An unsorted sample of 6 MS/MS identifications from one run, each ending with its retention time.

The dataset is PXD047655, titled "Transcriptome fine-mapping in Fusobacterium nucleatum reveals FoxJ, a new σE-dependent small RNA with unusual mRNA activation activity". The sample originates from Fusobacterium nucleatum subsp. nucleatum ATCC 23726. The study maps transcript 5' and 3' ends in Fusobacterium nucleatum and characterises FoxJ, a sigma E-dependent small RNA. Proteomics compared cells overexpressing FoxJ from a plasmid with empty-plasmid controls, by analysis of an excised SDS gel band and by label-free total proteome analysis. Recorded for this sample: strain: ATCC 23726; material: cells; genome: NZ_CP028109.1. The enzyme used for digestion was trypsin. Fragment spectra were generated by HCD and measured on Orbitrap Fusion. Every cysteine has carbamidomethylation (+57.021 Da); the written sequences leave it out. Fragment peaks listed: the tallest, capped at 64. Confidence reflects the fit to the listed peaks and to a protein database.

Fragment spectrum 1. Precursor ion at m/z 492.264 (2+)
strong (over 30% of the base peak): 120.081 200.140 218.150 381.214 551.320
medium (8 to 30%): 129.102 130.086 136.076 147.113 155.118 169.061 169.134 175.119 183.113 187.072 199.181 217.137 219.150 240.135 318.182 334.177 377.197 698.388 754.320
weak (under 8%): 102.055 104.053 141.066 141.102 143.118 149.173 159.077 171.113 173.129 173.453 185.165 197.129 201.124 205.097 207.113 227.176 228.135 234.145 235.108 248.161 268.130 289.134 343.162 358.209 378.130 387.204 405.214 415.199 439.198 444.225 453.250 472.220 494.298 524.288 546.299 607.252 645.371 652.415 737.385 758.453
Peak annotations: 147.113: y1 +K; 218.150: y2 +A; 381.214: y3 +Y; 494.298: y4 +I; 551.320: y5 +G; 698.388: y6 +F; 187.072: b2 +EG; 129.102: y1-H2O; 130.086: y1-NH3; 200.140: y2-H2O; 201.124: y2-NH3; 169.061: b2-H2O; 268.130: b3-H2O; 415.199: b4-H2O; 472.220: b5-H2O; 102.055: a1; 159.077: a2; 143.118: internal GI-CO; 171.113: internal GI; 205.097: internal FG; 207.113: internal YA-CO; 235.108: internal YA; 318.182: internal FGI; 334.177: internal GIY; 405.214: internal GIYA; 120.081: immonium F; 136.076: immonium Y
Proposed peptide: EGVFGIYAK (very strong, 99%)
Recorded at 77.6 min

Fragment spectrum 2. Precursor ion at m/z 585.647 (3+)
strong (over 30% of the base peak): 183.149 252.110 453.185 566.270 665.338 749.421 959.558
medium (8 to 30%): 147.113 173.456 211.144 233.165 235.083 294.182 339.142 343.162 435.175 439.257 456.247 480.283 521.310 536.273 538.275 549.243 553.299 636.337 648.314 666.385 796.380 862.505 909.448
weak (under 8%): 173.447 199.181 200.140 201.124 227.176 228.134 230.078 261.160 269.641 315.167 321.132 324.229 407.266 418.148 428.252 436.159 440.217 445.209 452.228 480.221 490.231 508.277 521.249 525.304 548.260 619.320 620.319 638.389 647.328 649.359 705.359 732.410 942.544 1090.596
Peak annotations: 147.113: y1 +K; 294.182: y2 +F; 407.266: y3 +L; 521.310: y4 +N; 261.160: y4 2+; 636.337: y5 +D; 749.421: y6 +I; 862.505: y7 +I; 959.558: y8 +P; 480.283: y8 2+; 1090.596: y9 +M; 252.110: b2 +NH; 339.142: b3 +S; 453.185: b4 +N; 566.270: b5 +I; 665.338: b6 +V; 796.380: b7 +M; 235.083: b2-NH3; 321.132: b3-H2O; 435.175: b4-H2O; 436.159: b4-NH3; 548.260: b5-H2O; 549.243: b5-NH3; 647.328: b6-H2O; 648.314: b6-NH3; 538.275: a5; 183.149: internal PI-CO; 199.181: internal II-CO; 200.140: internal NI-CO; 211.144: internal PI; 227.176: internal II; 228.134: internal NI; 230.078: internal DN; 315.167: internal SNI; 324.229: internal PII; 343.162: internal IDN; 439.257: internal PIID; 452.228: internal HSNI; 456.247: internal IIDN; 490.231: internal DNLF; 553.299: internal PIIDN; 666.385: internal PIIDNL
Proposed peptide: NHSNIVMPIIDNLFK (very strong, 99%)
Recorded at 120.3 min

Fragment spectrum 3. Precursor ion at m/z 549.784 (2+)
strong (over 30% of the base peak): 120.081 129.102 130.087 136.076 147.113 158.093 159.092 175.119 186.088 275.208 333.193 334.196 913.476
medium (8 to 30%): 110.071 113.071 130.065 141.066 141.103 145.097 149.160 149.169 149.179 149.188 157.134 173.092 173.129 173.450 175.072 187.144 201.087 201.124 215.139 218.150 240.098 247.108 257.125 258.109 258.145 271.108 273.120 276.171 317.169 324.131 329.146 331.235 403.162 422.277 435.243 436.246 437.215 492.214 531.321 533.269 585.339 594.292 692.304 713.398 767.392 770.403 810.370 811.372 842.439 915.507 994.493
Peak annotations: 147.113: y1 +K; 275.208: y2 +K; 422.277: y3 +F; 585.339: y4 +Y; 713.398: y5 +Q; 842.439: y6 +E; 913.476: y7 +A; 186.088: b2 +NA; 257.125: b3 +A; 129.102: y1-H2O; 130.087: y1-NH3; 240.098: b3-NH3; 158.093: a2; 329.146: internal AEQ; 120.081: immonium F; 136.076: immonium Y
Proposed peptide: NAAEQYFKK (very strong, 99%)
Recorded at 45.3 min

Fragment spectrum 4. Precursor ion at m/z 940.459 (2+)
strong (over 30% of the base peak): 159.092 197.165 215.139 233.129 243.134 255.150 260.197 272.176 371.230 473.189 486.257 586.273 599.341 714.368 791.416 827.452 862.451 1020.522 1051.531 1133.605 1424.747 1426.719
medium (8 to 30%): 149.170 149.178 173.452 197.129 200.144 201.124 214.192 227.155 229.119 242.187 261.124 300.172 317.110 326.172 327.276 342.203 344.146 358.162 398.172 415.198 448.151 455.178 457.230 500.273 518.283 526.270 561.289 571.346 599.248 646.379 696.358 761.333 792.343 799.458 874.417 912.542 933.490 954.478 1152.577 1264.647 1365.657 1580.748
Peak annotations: 260.197: y2 +LK; 518.283: y4 +EE; 646.379: y5 +K; 862.451: y7 +SE; 933.490: y8 +A; 1020.522: y9 +S; 1133.605: y10 +L; 1264.647: y11 +M; 1580.748: y14 +DSN; 300.172: b2 +WL; 415.198: b3 +D; 242.187: y2-H2O; 371.230: y3-H2O; 500.273: y4-H2O; 599.248: b5-NH3; 272.176: a2; 317.110: internal DSN; 448.151: internal DSNM; 159.092: immonium W
Proposed peptide: WLDSNMLSASEKEELK (very strong, 99%)
Recorded at 82.8 min

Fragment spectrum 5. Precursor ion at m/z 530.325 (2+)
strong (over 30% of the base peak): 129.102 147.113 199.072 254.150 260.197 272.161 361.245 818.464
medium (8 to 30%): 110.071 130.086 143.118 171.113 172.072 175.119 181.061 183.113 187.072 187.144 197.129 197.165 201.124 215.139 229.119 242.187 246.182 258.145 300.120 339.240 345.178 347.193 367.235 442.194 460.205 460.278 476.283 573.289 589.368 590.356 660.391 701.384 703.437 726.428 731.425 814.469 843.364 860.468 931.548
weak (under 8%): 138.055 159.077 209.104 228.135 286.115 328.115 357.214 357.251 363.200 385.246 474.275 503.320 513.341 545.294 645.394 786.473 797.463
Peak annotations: 147.113: y1 +K; 246.182: y2 +V; 503.320: y5 +SGI; 590.356: y6 +S; 703.437: y7 +I; 818.464: y8 +D; 931.548: y9 +I; 242.187: b2 +KI; 357.214: b3 +D; 701.384: b7; 814.469: b8 +I; 129.102: y1-H2O; 130.086: y1-NH3; 786.473: a8; 258.145: internal SGI; 345.178: internal ISSG
Proposed peptide: KIDISSGIVK (very strong, 99%)
Recorded at 58.6 min

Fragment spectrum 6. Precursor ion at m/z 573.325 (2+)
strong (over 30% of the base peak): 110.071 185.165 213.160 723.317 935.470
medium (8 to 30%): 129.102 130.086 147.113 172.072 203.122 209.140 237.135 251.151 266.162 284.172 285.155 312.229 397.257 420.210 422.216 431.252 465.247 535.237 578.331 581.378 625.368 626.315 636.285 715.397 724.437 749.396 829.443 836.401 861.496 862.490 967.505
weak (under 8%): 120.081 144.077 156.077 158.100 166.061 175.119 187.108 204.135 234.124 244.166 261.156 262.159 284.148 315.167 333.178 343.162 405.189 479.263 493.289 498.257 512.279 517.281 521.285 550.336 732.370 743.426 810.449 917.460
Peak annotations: 147.113: y1 +K; 284.172: y2 +H; 397.257: y3 +L; 512.279: y4 +D; 625.368: y5 +I; 724.437: y6 +V; 861.496: y7 +H; 431.252: y7 2+; 172.072: b2 +NG; 285.155: b3 +I; 422.216: b4 +H; 521.285: b5 +V; 749.396: b7 +ID; 129.102: y1-H2O; 130.086: y1-NH3; 266.162: y2-H2O; 405.189: b4-NH3; 732.370: b7-NH3; 144.077: a2; 493.289: a5; 465.247: internal HVID; 479.263: internal IDLH; 110.071: immonium H
Proposed peptide: NGIHVIDLHK (very strong, 99%)
Looks chimeric with: IVVLSTDSGEK [z=2] - 213.160: b2; 312.229: b3; 333.178: y3; 420.210: y4; 535.237: y5; 636.285: y6; 723.317: y7; 836.401: y8; 935.470: y9
Recorded at 53.9 min